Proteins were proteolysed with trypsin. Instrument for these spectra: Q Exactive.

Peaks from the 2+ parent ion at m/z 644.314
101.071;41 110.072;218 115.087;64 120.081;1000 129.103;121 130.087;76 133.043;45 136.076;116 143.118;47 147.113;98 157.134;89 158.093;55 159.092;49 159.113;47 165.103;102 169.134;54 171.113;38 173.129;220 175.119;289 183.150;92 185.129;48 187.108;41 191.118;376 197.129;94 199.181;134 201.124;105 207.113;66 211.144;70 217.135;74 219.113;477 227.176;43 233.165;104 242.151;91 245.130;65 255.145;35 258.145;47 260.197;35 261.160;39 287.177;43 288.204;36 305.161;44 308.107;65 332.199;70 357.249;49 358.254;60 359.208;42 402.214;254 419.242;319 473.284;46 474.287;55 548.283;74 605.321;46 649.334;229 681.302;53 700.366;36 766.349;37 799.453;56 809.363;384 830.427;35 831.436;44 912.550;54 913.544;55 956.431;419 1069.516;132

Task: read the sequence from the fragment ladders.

From precursor m/z 644.314 and charge 2+, the neutral mass comes to 1286.613 Da.

y ladder, read from the C-terminal end, beginning with water plus a proton (19.018):
y1 175.119: +156.101 = R
y3 419.242: +244.123 = a gap that fits F + P, or L/I + M (order open)
y4 548.283: +129.041 = E
y5 649.334: +101.051 = T
y6 809.363: +160.029 = C(+57.02)
y7 956.431: +147.068 = F
y8 1069.516: +113.085 = L/I
The last y ion falls 218.10 short of MH+, which corresponds to a gap that fits A + F (order open)

b series from the N-terminal end, starting value H+ (1.007):
b2 219.113: +218.106 = a gap that fits A + F (order open)
b3 332.199: +113.086 = L/I

These singly charged ions give only part of the sequence: (218.106 Da)LFC(cam)TE(244.123 Da)R. Leu and Ile weigh the same, so both are written L.

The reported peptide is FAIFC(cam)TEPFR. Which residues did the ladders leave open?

Gap 218.106 -> FA (218.106)
Gap 244.123 -> PF (244.121)
Calculated mass 1286.612 Da; observed 1286.613 Da.

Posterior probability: 99%
Annotation: y1 (175.119), y3 (419.242), y4 (548.283), y5 (649.334), y6 (809.363), y7 (956.431), y8 (1069.516), b2 (219.113), b3 (332.199), y1-17 (158.093), y2-17 (305.161), y3-17 (402.214), a2 (191.118), AI-28 internal (157.134), AI internal (185.129), PF-28 internal (217.135), IF-28 internal (233.165), PF internal (245.130), IF internal (261.160), FC(cam) internal (308.107), imm(F) (120.081), imm(C(cam)) (133.043)